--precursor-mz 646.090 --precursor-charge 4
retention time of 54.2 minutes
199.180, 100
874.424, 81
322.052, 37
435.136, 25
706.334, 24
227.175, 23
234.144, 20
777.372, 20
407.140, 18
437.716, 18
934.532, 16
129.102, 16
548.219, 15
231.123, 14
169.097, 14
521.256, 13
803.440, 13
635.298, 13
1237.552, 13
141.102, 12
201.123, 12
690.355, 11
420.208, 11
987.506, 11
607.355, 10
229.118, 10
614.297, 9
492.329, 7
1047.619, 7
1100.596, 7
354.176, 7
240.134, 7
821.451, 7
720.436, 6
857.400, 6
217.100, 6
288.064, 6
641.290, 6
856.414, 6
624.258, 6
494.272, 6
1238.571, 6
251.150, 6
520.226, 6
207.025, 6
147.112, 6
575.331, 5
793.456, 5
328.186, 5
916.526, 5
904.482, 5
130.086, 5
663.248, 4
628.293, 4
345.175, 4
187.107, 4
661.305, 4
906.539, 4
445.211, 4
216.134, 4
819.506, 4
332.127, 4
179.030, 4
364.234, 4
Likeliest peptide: LICCDILDVLDKHLIPAANTGESK
Probability correct: 99%
Could also be: none close
Modified residues: none; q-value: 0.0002; Protein match: 14-3-3 protein epsilon (Ywhae, P62259); Protein positions: 95-118; Species: Mus musculus; Order not shown by the fragments: C3-D5, D8-H13, G21-E22
Identified fragments: {"147.112": "y1", "234.144": "y2", "420.208": "y4", "521.256": "y5", "635.298": "y6", "706.334": "y7", "777.372": "y8", "874.424": "y9", "437.716": "y9^2", "987.506": "y10", "1100.596": "y11", "904.482": "y17^2", "227.175": "b2", "548.219": "b5", "661.305": "b6", "129.102": "y1-18", "130.086": "y1-17", "216.134": "y2-18", "345.175": "y3-18", "856.414": "y9-18", "857.400": "y9-17", "199.180": "a2", "520.226": "a5", "141.102": "internal PA-28", "169.097": "internal PA", "179.030": "internal CC-28", "201.123": "internal DI-28", "207.025": "internal CC", "217.100": "internal IC", "229.118": "internal DI", "240.134": "internal PAA", "251.150": "internal HL", "322.052": "internal CCD", "328.186": "internal LDV", "332.127": "internal CDI", "354.176": "internal PAAN", "364.234": "internal HLI", "435.136": "internal ICCD", "445.211": "internal CDIL", "492.329": "internal KHLI", "494.272": "internal LDKH"}

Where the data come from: Sample: Mus musculus. The sample: strain: Neuro-2a; material: cell lysate pulldown; genotype: GFP-ataxin-1[85Q] expression; treatment: arsenite; dose: 300 uM; time: 1 h arsenite after 24 h transfection; extract: GFP-trap pulldown. Digestion enzyme: trypsin. MS/MS acquired on Q Exactive.